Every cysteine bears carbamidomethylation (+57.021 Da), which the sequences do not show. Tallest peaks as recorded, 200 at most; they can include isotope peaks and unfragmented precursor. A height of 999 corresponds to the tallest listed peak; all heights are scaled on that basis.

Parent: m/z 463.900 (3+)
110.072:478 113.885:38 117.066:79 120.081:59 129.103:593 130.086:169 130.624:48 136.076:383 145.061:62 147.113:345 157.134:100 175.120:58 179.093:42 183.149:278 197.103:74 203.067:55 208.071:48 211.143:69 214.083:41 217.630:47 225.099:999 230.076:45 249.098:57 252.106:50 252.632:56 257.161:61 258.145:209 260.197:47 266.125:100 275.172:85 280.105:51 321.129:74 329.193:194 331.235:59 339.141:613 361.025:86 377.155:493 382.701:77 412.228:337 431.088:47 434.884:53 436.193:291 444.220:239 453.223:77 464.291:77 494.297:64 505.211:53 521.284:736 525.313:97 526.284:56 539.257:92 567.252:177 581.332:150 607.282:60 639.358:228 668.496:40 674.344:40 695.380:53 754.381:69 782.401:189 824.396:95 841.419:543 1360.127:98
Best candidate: SHNPISDNLHQK
Probability: 99%
Monoisotopic mass: 1388.6797 Da | Explained intensity: 57% | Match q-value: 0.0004 | Observed mass: 1388.678 Da
Fragment matches:
225.099	b(2)
339.141	b(3)
129.103	y(1)-H2O
841.419	y(7)
110.072	Imm-H
147.113	y(1)
412.228	y(3)
436.193	b(4)
183.149	internal-PI-CO
639.358	y(5)
258.145	y(2)-NH3
130.086	y(1)-NH3
266.125	internal-HQ
525.313	y(4)
824.396	y(7)-NH3
275.172	y(2)
197.103	a(2)
321.129	b(3)-H2O
754.381	y(6)
211.143	internal-PI
257.161	y(2)-H2O
526.284	y(9) 2+
203.067	internal-SD
230.076	internal-DN

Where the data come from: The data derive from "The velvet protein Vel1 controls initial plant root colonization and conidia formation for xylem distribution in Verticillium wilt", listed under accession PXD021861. The origin of the sample is Verticillium dahliae JR2. The sample: strain: JR2; material: mycelium; medium: potato dextrose medium; time: 72 h growth; extract: GFP-Trap affinity pull-down. Proteins were digested with trypsin. Instrument for these spectra: Q Exactive HF. Fragment m/z values are singly charged equivalents where a charge could be assigned, and as recorded otherwise.